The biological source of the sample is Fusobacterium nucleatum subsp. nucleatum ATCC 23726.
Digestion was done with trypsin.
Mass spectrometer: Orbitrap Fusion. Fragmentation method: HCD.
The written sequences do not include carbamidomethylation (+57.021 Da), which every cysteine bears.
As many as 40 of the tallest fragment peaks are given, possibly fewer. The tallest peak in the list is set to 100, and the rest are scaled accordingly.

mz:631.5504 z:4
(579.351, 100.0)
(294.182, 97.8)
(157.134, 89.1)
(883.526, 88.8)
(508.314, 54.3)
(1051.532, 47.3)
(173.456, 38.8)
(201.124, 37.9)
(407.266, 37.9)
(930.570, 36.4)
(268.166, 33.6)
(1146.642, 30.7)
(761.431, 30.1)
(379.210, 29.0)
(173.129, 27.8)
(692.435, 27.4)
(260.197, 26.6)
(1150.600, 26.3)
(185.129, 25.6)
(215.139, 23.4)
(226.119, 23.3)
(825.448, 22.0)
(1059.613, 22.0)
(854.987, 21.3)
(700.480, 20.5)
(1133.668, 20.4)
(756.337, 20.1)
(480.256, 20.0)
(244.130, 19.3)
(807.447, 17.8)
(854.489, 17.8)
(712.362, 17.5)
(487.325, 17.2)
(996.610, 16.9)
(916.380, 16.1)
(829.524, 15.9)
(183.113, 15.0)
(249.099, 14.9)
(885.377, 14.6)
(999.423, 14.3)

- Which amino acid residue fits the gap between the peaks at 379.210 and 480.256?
  Gap of 101.046 observed, consistent with residue mass 101.048 for threonine (T).

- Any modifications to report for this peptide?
  Yes, report oxidation on M5.

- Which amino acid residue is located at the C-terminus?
  K = lysine.

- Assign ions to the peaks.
  294.182 = y2; 407.266 = y3; 508.314 = y4; 579.351 = y5; 692.435 = y6; 1051.532 = y9; 1150.600 = y10; 379.210 = b3; 480.256 = b4; 756.337 = b6; 885.377 = b7; 999.423 = b8; 916.380 = b15++; 157.134 = internal IA-CO; 185.129 = internal IA; 215.139 = internal TL; 244.130 = internal DK

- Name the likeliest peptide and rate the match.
  IQHTM[+15.9949]EENMDKVDEDIATLFK
Certainty: high

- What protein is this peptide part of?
  Pyruvate synthase (nifJ, D5RD18), residues 900 to 920.

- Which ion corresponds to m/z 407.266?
  m/z 407.266 is y3: the last 3 residues (LFK), charge 1+.

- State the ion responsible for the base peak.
  Assignment for m/z 579.351: y5, i.e. the last 5 residues (ATLFK), charge 1+.

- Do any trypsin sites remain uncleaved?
  1 left uncut: after K11.